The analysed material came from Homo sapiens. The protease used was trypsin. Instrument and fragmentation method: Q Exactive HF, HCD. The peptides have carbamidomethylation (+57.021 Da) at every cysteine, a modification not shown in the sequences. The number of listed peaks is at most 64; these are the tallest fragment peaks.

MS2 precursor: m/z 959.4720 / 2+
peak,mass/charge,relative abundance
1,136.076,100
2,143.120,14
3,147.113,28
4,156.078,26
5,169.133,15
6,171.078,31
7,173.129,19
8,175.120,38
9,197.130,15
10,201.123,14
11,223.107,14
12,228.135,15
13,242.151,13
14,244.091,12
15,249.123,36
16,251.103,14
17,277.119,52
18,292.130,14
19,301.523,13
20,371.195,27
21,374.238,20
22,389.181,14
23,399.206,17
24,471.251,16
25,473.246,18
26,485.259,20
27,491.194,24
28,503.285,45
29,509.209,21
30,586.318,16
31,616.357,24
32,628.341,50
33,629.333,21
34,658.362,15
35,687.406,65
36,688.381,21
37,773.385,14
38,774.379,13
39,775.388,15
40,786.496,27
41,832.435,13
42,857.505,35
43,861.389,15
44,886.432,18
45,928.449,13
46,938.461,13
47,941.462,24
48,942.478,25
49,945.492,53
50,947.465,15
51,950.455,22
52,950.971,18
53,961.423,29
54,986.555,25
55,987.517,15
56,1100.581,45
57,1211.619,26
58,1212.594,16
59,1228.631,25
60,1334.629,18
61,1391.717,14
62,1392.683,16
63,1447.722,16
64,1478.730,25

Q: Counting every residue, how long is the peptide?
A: 16 residues.

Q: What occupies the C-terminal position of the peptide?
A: Lysine (K).

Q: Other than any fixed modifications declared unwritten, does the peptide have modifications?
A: No, there is none to report.

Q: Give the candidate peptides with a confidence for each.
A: EFYSYQNEAVAIENIK - 0.99

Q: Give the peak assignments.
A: 136.076 -> imm. Y; 147.113 -> y1; 223.107 -> internal YS-CO; 228.135 -> internal NI; 242.151 -> internal AVA; 244.091 -> internal NE; 249.123 -> a2; 251.103 -> internal YS; 277.119 -> b2; 292.130 -> internal YQ; 374.238 -> y3; 485.259 -> y9-NH3++; 503.285 -> y4; 509.209 -> b4-H2O; 616.357 -> y5; 687.406 -> y6; 857.505 -> y8; 886.432 -> y15-NH3++; 950.455 -> precursor-H2O++; 986.555 -> y9; 1100.581 -> y10; 1211.619 -> y11-NH3; 1228.631 -> y11; 1391.717 -> y12; 1478.730 -> y13

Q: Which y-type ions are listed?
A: y1, y3, y4, y5, y6, y8, y9, y10, y11, y12 and y13.

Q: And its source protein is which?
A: Microsomal triglyceride transfer protein large subunit (MTTP, P55157), residues 134 to 149.

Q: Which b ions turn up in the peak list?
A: b2.

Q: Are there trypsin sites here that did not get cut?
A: None were missed.